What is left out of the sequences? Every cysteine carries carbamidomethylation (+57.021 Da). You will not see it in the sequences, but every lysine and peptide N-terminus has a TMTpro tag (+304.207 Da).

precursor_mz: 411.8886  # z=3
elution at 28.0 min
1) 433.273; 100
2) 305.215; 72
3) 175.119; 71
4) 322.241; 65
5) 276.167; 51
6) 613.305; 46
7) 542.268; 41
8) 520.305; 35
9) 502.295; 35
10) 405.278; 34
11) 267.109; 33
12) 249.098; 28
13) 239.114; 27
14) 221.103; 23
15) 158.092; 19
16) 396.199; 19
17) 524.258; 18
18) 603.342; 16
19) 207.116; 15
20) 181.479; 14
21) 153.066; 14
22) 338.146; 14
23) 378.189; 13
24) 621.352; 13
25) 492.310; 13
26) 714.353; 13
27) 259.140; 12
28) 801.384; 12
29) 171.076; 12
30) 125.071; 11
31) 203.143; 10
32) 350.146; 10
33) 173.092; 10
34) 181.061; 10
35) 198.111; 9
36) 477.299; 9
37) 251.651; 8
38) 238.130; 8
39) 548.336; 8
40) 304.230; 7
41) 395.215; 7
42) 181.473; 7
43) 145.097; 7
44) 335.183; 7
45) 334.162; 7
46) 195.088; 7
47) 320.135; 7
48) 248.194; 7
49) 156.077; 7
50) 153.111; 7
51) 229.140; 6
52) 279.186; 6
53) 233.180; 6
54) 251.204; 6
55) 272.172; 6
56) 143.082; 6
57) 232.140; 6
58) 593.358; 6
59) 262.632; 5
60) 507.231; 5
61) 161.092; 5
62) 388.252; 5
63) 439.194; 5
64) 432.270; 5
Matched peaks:
175.12,y1
276.17,y2
207.12,y3++
542.27,y4
613.31,y5
714.35,y6
801.38,y7
433.27,b1
520.31,b2
621.35,b3
158.09,y1-NH3
259.14,y2-NH3
395.22,y3-H2O
396.20,y3-NH3
198.11,y3-H2O++
524.26,y4-H2O
262.63,y4-H2O++
502.30,b2-H2O
603.34,b3-H2O
405.28,a1
492.31,a2
593.36,a3
145.10,internal-TA-CO
173.09,internal-TA
221.10,internal-HT-H2O
239.11,internal-HT
249.10,internal-EH-H2O
267.11,internal-EH
320.14,internal-AEH-H2O
338.15,internal-AEH
439.19,internal-TAEH
305.22,whole tag
ID: QSTAEHTR (prob. 99%)
Mods: only the fixed ones; Theoretical neutral mass: 1232.6434 Da; Mass error: +0.5 ppm; Share of listed intensity explained: 72%; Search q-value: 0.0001; Observed mass: 1232.644 Da

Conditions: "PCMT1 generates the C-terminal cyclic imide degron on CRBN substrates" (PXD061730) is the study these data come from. Organisms in this study: Homo sapiens and Mus musculus. Conditions of this sample: run type: fraction series; material: hippocampus; tmt channels: wild type and Crbn knockout mice (4 each); fraction: 7. Peptides were generated by digestion with trypsin. Instrument: Orbitrap Eclipse, HCD.